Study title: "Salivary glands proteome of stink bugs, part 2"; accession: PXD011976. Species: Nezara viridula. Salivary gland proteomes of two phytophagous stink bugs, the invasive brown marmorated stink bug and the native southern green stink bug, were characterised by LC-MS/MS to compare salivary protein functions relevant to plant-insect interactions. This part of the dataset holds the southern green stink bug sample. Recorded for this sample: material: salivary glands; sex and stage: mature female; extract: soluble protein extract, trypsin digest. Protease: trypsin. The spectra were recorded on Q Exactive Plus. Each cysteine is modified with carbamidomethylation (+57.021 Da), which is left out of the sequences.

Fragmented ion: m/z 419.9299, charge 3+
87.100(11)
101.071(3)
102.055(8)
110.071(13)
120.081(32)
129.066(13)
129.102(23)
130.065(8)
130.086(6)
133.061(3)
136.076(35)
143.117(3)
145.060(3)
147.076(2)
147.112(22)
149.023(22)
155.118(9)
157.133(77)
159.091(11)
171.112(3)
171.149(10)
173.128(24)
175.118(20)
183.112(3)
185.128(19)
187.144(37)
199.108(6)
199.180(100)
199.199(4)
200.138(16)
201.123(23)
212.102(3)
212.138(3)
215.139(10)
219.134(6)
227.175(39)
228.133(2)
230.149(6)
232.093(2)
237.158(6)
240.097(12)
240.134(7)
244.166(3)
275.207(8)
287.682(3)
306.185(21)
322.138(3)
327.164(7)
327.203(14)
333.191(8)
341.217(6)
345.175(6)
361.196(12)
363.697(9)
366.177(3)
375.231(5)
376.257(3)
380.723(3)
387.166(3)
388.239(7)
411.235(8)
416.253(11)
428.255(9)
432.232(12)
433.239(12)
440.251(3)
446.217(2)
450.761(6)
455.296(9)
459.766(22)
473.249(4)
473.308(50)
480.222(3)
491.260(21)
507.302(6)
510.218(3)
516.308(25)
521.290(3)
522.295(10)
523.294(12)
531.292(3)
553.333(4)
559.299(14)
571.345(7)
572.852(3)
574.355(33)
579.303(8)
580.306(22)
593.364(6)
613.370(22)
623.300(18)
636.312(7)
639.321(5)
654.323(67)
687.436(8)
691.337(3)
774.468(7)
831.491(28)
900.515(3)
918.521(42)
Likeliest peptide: LLLSGSITPTKK
Estimated probability: 0.99
Mods: none | Calculated monoisotopic mass: 1256.7704 Da | Error: -2.0 ppm | Share of listed intensity explained: 37% | Backbone bonds with an ion: 11 of 11 | Taxon: Nezara viridula | Stretches of unproven order: none
What each peak is:
- 129.102: y1-H2O+
- 130.086: y1-NH3+
- 147.112: y1+
- 199.180: a2+
- 227.175: b2+
- 232.093: int. SGS
- 237.158: y4++
- 275.207: y2+
- 287.682: y5++
- 327.203: int. PTK
- 345.175: int. LSGS
- 376.257: y3+
- 416.253: y8++
- 450.761: y9-H2O++
- 455.296: y4-H2O+
- 459.766: y9++
- 473.308: y4+
- 507.302: y10-H2O++
- 516.308: y10++
- 553.333: b6-H2O+
- 571.345: b6+
- 572.852: y11++
- 574.355: y5+
- 687.436: y6+
- 774.468: y7+
- 831.491: y8+
- 900.515: y9-H2O+
- 918.521: y9+